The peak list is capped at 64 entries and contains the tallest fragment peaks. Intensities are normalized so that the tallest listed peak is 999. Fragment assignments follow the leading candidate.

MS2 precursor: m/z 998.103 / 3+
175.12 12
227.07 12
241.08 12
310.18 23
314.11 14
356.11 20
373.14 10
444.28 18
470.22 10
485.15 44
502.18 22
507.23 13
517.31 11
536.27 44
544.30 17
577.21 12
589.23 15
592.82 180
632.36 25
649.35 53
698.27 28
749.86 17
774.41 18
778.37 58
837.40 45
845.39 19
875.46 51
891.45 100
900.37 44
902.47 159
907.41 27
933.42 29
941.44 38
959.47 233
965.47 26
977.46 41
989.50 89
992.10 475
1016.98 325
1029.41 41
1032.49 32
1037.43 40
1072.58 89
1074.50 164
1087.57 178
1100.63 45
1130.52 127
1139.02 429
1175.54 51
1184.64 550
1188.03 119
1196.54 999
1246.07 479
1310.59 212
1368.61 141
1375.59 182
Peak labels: {"175.12": "y1", "517.31": "y4", "774.41": "y6", "902.47": "y7", "837.40": "y13^2", "959.47": "y15^2", "1016.98": "y16^2", "1074.50": "y17^2", "1139.02": "y18^2", "1196.54": "y19^2", "1246.07": "y20^2", "1310.59": "y21^2", "373.14": "b3", "502.18": "b4", "1130.52": "y18-NH3^2", "1188.03": "y19-NH3^2", "227.07": "b2-NH3", "356.11": "b3-NH3", "485.15": "b4-NH3", "698.27": "b6-H2O", "1037.43": "b17-NH3^2", "992.10": "precursor-H2O^3"}
ID: QDEEVDEDDMLRLEEEDQQEQTLR
Confidence in the match: high
Calculated monoisotopic mass: 2991.2887 Da
Explained intensity: 64%
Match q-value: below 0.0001
Protein match: HEAT repeat-containing protein (BN1205_026320, B6KJ39)
Protein's organism: Toxoplasma gondii
Residues the ladder does not order: Q1-E3, M10-L11, R12-D17, Q19-E20, Q21-L23

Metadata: Species listed for the study: Homo sapiens and Toxoplasma gondii RH. Experimental condition: strain: RH AP2XII-1 mAID / AP2XI-2 mAID; material: infected human foreskin fibroblast cells; genotype: AP2XII-1 and AP2XI-2 conditional double knockdown (auxin-inducible degron); treatment: indole-3-acetic acid (AP2 depletion); time: 48 h; medium: DMEM with 10% fetal bovine serum. The digest was prepared with trypsin. Recorded on Q Exactive HF.